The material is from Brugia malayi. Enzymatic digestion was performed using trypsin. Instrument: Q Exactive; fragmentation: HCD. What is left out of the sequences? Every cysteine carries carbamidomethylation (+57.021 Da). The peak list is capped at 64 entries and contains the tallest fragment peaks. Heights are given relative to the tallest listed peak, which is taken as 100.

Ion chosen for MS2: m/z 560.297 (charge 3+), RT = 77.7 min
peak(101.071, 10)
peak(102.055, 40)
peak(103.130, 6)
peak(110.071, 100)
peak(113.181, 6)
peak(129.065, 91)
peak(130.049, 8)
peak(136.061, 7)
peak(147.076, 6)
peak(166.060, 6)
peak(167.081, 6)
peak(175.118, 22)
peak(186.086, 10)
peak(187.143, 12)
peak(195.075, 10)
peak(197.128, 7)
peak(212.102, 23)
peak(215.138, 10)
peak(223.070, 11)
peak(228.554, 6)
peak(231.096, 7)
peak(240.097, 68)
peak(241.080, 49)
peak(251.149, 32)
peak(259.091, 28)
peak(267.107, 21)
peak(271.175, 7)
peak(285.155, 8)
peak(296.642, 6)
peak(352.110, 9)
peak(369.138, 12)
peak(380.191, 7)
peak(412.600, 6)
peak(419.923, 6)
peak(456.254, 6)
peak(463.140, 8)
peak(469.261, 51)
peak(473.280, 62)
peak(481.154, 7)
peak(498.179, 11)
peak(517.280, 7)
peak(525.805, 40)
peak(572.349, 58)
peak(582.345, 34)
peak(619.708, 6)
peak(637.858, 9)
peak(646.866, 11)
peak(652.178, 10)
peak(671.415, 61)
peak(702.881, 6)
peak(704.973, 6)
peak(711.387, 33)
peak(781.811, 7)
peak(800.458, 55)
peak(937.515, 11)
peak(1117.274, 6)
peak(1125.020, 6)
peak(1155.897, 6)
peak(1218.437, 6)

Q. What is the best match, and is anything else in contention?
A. EQEEILHEVVGQLR (confident, 99%)

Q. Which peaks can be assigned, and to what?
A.
175.12,y1
473.28,y4
572.35,y5
671.42,y6
800.46,y7
937.52,y8
469.26,y8++
525.81,y9++
582.35,y10++
646.87,y11++
711.39,y12++
517.28,y13+++
271.18,y2-NH3
456.25,y4-NH3
637.86,y11-H2O++
240.10,b2-H2O
241.08,b2-NH3
369.14,b3-H2O
498.18,b4-H2O
102.06,a1
186.09,internal GQ
231.10,internal EE-CO
251.15,internal LH
259.09,internal EE
267.11,internal HE
285.16,internal VGQ
380.19,internal LHE
101.07,Imm-Q
110.07,Imm-H